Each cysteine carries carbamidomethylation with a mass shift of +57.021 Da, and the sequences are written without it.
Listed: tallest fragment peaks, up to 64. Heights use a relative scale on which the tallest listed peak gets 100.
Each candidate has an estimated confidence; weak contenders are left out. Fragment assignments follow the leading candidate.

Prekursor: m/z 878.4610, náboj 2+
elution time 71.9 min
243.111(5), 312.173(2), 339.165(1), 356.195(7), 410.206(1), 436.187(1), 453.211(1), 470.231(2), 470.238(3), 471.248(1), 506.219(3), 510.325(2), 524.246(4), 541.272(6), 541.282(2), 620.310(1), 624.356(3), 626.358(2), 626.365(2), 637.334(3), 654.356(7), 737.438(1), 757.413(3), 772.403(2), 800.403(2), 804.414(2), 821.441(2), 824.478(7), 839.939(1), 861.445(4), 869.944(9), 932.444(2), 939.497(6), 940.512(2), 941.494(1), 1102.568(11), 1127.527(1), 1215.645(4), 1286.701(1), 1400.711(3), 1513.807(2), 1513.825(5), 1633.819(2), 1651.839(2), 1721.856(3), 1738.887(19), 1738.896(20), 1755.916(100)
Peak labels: {"y2": 312.173, "y4": 510.325, "y5": 624.356, "y6": 737.438, "y7": 824.478, "y8": 939.497, "y9": 1102.568, "y10": 1215.645, "y11": 1286.701, "y12": 1400.711, "y13": 1513.807, "y13^2": 757.413, "y14^2": 821.441, "b2": 243.111, "b3": 356.195, "b4": 470.238, "b5": 541.272, "b6": 654.356, "b8": 932.444, "b3-NH3": 339.165, "b4-NH3": 453.211, "b5-NH3": 524.246, "b6-NH3": 637.334, "b7-NH3": 800.403, "a6": 626.358, "prec-NH3^2": 869.944, "prec": 1755.916}
Proposed sequence: NQLNALYDSLNVVHR (high, 99%)
Mods: none | Formula: C76H122N24O24 | Precursor error: +0.6 ppm | Intensity explained: 72% | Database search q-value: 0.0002 | Neutral mass: 1754.907 Da | Residues whose order the peaks leave open: H14-R15

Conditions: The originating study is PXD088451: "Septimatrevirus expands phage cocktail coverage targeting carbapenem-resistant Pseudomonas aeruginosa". Peptides were generated by digestion with trypsin. Recorded on timsTOF HT.